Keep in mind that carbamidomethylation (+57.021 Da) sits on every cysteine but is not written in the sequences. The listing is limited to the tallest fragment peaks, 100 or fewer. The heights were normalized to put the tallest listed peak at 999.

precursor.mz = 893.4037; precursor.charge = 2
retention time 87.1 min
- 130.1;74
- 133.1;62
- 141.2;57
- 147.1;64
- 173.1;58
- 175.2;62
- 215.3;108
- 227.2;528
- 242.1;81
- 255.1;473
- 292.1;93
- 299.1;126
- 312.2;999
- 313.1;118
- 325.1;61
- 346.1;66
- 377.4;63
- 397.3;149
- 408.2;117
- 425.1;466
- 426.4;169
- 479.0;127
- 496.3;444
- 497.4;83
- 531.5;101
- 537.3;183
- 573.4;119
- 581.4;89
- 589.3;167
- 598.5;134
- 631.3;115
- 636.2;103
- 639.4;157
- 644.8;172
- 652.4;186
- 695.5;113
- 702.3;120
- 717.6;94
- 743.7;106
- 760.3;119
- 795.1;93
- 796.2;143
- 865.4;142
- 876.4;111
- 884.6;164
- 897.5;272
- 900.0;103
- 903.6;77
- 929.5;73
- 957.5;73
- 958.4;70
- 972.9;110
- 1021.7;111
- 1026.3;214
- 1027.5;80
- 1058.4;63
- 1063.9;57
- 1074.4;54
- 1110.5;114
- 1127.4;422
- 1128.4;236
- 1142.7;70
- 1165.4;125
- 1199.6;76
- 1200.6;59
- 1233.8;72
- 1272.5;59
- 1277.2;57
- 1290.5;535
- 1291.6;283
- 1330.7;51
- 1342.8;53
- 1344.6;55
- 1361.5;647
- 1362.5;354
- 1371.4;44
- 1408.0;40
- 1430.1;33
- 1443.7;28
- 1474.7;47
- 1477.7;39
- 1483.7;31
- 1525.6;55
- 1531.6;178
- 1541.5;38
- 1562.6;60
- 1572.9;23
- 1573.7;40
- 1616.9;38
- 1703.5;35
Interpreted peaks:
| m/z | ion |
|---|---|
| 147.1 | y1 +K |
| 408.2 | y3 +CT |
| 537.3 | y4 +E |
| 636.2 | y5 +V |
| 796.2 | y6 +C |
| 897.5 | y7 +T |
| 1026.3 | y8 +E |
| 1127.4 | y9 +T |
| 1290.5 | y10 +Y |
| 1361.5 | y11 +A |
| 1474.7 | y12 +L |
| 1531.6 | y13 +G |
| 255.1 | b2 +[Delta:H(2)C(2)]-DI |
| 312.2 | b3 +G |
| 425.1 | b4 +L |
| 496.3 | b5 +A |
| 760.3 | b7 +YT |
| 130.1 | y1-NH3 |
| 1110.5 | y9-NH3 |
| 1272.5 | y10-H2O |
| 1344.6 | y11-NH3 |
| 227.2 | a2 |
| 397.3 | a4 |
| 631.3 | a6 |
| 884.6 | prec-H2O 2+ |
| 497.4 | b5 isotope |
| 1027.5 | y8 isotope |
| 1128.4 | y9 isotope |
| 1291.6 | y10 isotope |
| 1362.5 | y11 isotope |
ID: [Delta:H(2)C(2)]-DIGLAYTETCVECTK
Confidence: 0.85
Other contenders: something unlisted - 0.15
PTMs: an acetaldehyde adduct on the N-terminus
Share of listed intensity explained: 61%
Backbone bonds with an ion: 12 of 14
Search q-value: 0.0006
Organism: Danio rerio
Neutral mass: 1784.793 Da
Order taken from the database: D1-I2, C13-T14

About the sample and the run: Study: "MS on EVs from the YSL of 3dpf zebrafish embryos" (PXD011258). Source organism: Danio rerio. Conditions of this sample: material: extracellular vesicles. The proteins had been digested by trypsin. Acquisition details: instrument LTQ Orbitrap, fragmentation HCD. Fragment masses are of low resolution, good to about 0.5 m/z.